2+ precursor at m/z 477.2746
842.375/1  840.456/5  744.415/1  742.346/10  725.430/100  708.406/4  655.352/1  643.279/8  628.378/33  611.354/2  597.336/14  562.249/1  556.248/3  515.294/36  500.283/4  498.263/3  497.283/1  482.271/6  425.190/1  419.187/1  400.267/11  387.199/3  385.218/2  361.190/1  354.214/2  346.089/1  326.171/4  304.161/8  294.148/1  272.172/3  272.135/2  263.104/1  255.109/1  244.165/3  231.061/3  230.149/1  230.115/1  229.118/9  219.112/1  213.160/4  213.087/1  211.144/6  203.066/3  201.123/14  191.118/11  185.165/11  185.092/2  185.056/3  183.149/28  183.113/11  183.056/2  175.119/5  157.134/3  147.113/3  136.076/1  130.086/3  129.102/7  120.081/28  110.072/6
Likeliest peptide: LDPIDRPK [99%]
Theoretical neutral mass: 952.5342 Da
Precursor error: +0.5 ppm
Matched intensity: 64%
Cleavages seen: 7 of 7
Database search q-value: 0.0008
Ion assignments: 129.10 -> y1-H2O, 130.09 -> y1-NH3, 147.11 -> y1, 183.15 -> internal PI-CO, 185.09 -> internal DP-CO, 201.12 -> a2, 211.14 -> internal PI, 213.09 -> internal DP, 229.12 -> b2, 244.17 -> y2, 272.14 -> internal DR, 326.17 -> b3, 354.21 -> y6-H2O²⁺, 385.22 -> internal IDR, 400.27 -> y3, 482.27 -> internal PIDR, 497.28 -> y4-H2O, 498.26 -> y4-NH3, 515.29 -> y4, 611.35 -> y5-NH3, 628.38 -> y5, 708.41 -> y6-NH3, 725.43 -> y6, 840.46 -> y7

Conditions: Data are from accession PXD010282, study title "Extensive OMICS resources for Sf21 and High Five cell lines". Species in the dataset: Spodoptera frugiperda and Trichoplusia ni. Digest: trypsin. Multiply charged fragments may be listed at their singly charged m/z, since the data were charge-deconvoluted.